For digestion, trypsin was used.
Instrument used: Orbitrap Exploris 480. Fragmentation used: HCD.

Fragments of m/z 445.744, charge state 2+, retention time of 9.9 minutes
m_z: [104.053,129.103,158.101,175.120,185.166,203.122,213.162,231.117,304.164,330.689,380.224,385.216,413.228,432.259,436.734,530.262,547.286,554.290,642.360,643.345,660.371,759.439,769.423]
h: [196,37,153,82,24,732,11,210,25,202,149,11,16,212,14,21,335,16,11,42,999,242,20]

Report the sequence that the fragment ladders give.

Precursor m/z 445.744, charge 2+, neutral mass 889.473 Da.

y ladder as read from the C-terminus, with water plus a proton (19.018) as the base:
y1 175.120: +156.102 = R
y2 304.164: +129.044 = E
y3 432.259: +128.095 = K
y4 547.286: +115.027 = D
y5 660.371: +113.085 = L/I
y6 759.439: +99.068 = V
Whole peptide (MH+) minus the last y ion: 131.04 = M

The peptide matched here is MVLDKER; its mass is calculated as 889.469 Da. The masses do not tell L from I, so that choice is not read from the ladders.

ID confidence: very high, 99%
Annotated peaks:
104.053 → imm(M)
175.120 → y1
185.166 → int(VL-CO)
203.122 → a2
213.162 → int(VL)
231.117 → b2
304.164 → y2
330.689 → y5^2
380.224 → y6^2
432.259 → y3
530.262 → y4-NH3
547.286 → y4
642.360 → y5-H2O
643.345 → y5-NH3
660.371 → y5
759.439 → y6